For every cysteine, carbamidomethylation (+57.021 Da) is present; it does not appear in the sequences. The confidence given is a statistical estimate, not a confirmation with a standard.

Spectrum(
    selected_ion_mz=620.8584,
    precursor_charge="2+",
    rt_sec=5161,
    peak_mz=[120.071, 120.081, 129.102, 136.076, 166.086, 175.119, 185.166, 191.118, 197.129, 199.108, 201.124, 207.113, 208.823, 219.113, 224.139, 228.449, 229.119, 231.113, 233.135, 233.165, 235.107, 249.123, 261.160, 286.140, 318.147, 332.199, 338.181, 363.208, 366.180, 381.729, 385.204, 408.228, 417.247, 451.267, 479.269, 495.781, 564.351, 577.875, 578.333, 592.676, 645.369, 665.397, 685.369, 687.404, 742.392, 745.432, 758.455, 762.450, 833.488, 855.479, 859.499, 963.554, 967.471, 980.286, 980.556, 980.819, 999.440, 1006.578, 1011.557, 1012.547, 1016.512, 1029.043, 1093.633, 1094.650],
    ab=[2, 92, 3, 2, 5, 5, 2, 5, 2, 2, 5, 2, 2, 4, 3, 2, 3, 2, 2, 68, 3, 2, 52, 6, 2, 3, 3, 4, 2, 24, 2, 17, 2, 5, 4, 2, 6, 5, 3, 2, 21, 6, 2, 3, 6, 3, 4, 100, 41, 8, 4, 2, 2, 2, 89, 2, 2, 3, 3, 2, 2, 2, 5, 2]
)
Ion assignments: 175.119 -> y1 +R | 338.181 -> y2 +Y | 451.267 -> y3 +I | 564.351 -> y4 +L | 665.397 -> y5 +T | 762.450 -> y6 +P | 381.729 -> y6 2+ | 833.488 -> y7 +A | 417.247 -> y7 2+ | 980.556 -> y8 +F | 1093.633 -> y9 +L | 261.160 -> b2 +FL | 408.228 -> b3 +F | 479.269 -> b4 +A | 745.432 -> y6-NH3 | 233.165 -> a2 | 191.118 -> int(FA-CO) | 199.108 -> int(PT) | 219.113 -> int(FA) | 332.199 -> int(LFA) | 120.081 -> Imm-F | 136.076 -> Imm-Y
Match: FLFAPTLIYR
Estimated confidence: 99%
Mods: none
Formula: C63H93N13O13
Matched intensity: 80%
Backbone bonds with an ion: 9 of 9
Protein: Sterol O-acyltransferase 1 (Soat1, O70536)
Location: 295-304
Taxon: Rattus norvegicus
Neutral mass: 1239.702 Da
Specificity: one end was not made by the enzyme
Residues the ladder does not order: none

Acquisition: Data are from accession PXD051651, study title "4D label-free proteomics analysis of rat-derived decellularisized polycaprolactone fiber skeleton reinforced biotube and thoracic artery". Derived from Rattus norvegicus. The sample: material: decellularized polycaprolactone fiber reinforced biotube. Protein cleavage by trypsin. The instrument in this experiment was Orbitrap Fusion; ions were fragmented by HCD.